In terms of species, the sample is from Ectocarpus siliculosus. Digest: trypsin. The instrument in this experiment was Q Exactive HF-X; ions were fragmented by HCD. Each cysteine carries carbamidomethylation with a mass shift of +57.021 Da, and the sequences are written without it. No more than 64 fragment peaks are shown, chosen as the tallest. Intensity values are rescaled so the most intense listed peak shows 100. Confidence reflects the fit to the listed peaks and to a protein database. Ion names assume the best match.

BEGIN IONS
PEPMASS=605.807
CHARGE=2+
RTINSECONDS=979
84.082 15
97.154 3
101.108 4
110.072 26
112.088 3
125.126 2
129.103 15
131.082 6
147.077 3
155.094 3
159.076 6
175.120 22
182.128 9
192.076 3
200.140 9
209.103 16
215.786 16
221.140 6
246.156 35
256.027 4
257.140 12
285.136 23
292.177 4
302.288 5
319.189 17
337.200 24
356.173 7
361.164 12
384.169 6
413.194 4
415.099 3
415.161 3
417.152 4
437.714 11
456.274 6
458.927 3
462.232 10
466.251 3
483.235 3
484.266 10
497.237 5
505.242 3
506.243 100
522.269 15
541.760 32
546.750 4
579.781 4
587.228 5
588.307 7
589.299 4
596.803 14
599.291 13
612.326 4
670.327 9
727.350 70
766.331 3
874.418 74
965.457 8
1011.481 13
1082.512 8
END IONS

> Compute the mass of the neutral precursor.
1209.599 Da. Working: subtract the proton mass 1.00728 from the m/z, then multiply by 2.

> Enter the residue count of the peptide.
Length: 11 residues.

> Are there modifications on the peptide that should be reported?
No, nothing to report.

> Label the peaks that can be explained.
84.082,K-NH3 immonium
101.108,a1
110.072,H immonium
112.088,R-NH3 immonium
175.120,y1
182.128,b2-H2O
200.140,b2
209.103,internal AH
246.156,y2
257.140,internal HF-CO
285.136,internal HF
319.189,b3-H2O
337.200,b3
356.173,internal AHF
413.194,internal AHFG
437.714,y8(2+)
456.274,a4
462.232,y4
483.235,b9(2+)
484.266,b4
497.237,y9-H2O(2+)
506.243,y9(2+)
541.760,y10(2+)
596.803,parent-H2O(2+)
599.291,y5
612.326,b6
670.327,y6
727.350,y7
874.418,y8
965.457,b9
1011.481,y9
1082.512,y10

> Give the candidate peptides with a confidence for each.
KAHFGAHSEAR - very strong

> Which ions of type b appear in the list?
b2, b3, b4, b6 and b9.

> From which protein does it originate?
50S ribosomal protein L24, chloroplastic (Esi_0091_0005, D7G8N0), residues 42 to 52.